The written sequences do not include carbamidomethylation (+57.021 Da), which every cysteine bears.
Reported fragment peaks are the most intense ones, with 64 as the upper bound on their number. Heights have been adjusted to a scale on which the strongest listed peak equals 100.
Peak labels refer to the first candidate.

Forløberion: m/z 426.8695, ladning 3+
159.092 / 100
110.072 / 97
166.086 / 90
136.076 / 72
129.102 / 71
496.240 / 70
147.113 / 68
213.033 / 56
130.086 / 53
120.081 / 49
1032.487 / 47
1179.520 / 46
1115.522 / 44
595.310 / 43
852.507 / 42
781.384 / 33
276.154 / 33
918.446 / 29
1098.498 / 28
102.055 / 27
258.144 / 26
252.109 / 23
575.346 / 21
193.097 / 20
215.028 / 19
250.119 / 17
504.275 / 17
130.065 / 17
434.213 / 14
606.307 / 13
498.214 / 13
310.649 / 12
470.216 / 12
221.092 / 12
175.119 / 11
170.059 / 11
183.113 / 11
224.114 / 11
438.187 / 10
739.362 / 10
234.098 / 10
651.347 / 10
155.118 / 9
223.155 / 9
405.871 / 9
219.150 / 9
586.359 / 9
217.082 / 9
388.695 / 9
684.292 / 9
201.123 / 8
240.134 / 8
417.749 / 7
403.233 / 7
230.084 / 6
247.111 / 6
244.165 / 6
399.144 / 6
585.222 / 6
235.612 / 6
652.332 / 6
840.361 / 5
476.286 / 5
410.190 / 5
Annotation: 147.11 (y1); 276.15 (y2); 496.24 (y4); 595.31 (y5); 781.38 (y6); 918.45 (y7); 1032.49 (y9); 1179.52 (y10); 247.11 (b2); 498.21 (b5); 684.29 (b6); 129.10 (y1-H2O); 130.09 (y1-NH3); 258.14 (y2-H2O); 1115.52 (y10-CH4SO); 183.11 (b2-CH4SO); 240.13 (b3-CH4SO); 434.21 (b5-CH4SO); 470.22 (a5); 193.10 (internal GY-CO); 221.09 (internal GY); 252.11 (internal GGH); 399.14 (internal M(ox)GGH); 438.19 (internal GGHW); 102.06 (Imm-E); 110.07 (Imm-H); 136.08 (Imm-Y); 159.09 (Imm-W)
Ranking:
#1 VM(ox)GGHWVGYEK, 99%
Molecular formula: C58H83N15O16S
Precursor error: +0.3 ppm
Bond coverage: 8 of 10
From protein: Crystallin, gamma MX,-like 2 (crygmxl2, Q4VBU2)
Position in protein: 38-48
Precursor neutral mass: 1277.587 Da
Stretches of unproven order: G8-Y9

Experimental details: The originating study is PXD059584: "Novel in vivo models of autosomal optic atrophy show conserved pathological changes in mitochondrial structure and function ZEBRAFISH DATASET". The sample was taken from Danio rerio. Sample details: material: larval heads. Protease used: trypsin. Spectra from Q Exactive. Charge deconvolution was applied to those fragments whose charge was readable.